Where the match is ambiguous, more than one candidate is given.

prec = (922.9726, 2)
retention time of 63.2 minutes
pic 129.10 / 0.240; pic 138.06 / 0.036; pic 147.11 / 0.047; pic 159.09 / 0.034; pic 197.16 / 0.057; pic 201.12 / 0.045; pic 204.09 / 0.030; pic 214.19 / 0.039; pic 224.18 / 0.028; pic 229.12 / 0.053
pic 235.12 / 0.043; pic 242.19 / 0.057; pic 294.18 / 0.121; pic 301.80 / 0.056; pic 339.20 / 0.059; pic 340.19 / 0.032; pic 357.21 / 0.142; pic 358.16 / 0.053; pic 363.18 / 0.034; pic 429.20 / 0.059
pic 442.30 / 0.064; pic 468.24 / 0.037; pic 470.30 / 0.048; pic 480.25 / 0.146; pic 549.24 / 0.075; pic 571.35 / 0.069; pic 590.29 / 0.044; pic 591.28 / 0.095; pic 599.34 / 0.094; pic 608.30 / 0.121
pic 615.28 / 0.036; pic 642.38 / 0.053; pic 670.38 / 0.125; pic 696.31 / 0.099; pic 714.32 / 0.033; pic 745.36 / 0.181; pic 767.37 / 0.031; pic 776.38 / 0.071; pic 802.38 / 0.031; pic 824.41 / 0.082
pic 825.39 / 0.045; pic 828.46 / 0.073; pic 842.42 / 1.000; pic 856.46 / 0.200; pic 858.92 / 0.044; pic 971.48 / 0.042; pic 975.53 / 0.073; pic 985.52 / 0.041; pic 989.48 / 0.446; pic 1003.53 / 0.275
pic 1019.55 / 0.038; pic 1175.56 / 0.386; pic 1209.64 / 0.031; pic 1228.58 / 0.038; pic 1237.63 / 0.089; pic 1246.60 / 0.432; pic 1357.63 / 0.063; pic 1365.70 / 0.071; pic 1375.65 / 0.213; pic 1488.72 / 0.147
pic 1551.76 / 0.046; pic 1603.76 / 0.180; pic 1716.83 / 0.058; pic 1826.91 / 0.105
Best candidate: KLDLEAWFPHQGEFK, probability 0.99
Modifications: none | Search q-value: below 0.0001 | Source protein: serine--tRNA ligase (SMACR_07013, A0A8S8ZA81) | Location: 353-367 | Organism: Sordaria macrospora | Neutral mass: 1843.931 Da | Residues the ladder does not order: G12-E13
Peak annotations:
m/z 147.11: y1
m/z 294.18: y2
m/z 480.25: y4
m/z 608.30: y5
m/z 745.36: y6
m/z 842.42: y7
m/z 989.48: y8
m/z 1175.56: y9
m/z 1246.60: y10
m/z 1375.65: y11
m/z 1488.72: y12
m/z 1603.76: y13
m/z 802.38: y13++
m/z 1716.83: y14
m/z 858.92: y14++
m/z 242.19: b2
m/z 357.21: b3
m/z 470.30: b4
m/z 599.34: b5
m/z 670.38: b6
m/z 856.46: b7
m/z 1003.53: b8
m/z 1237.63: b10
m/z 1365.70: b11
m/z 1551.76: b13
m/z 776.38: b13++
m/z 590.29: y5-H2O
m/z 591.28: y5-NH3
m/z 824.41: y7-H2O
m/z 825.39: y7-NH3
m/z 971.48: y8-H2O
m/z 1228.58: y10-H2O
m/z 1357.63: y11-H2O
m/z 224.18: b2-H2O
m/z 339.20: b3-H2O
m/z 340.19: b3-NH3
m/z 985.52: b8-H2O
m/z 767.37: b13-H2O++
m/z 214.19: a2
m/z 442.30: a4
m/z 571.35: a5
m/z 642.38: a6
m/z 828.46: a7
m/z 975.53: a8
m/z 1209.64: a10
m/z 201.12: internal LD-CO
m/z 229.12: internal LD
m/z 235.12: internal PH
m/z 358.16: internal DLE
m/z 363.18: internal PHQ
m/z 429.20: internal DLEA
m/z 549.24: internal PHQGE
m/z 696.31: internal PHQGEF
m/z 159.09: W immonium

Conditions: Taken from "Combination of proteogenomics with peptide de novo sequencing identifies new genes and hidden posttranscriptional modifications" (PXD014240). The sample comes from Sordaria macrospora. Conditions of this sample: strain: R19027 (wild type); genotype: wild type; genome: PRJNA391581; material: mycelium; time: 7 days; medium: BMM liquid medium; method: trypsin digestion, pH 8. The peptides come from proteins digested with trypsin.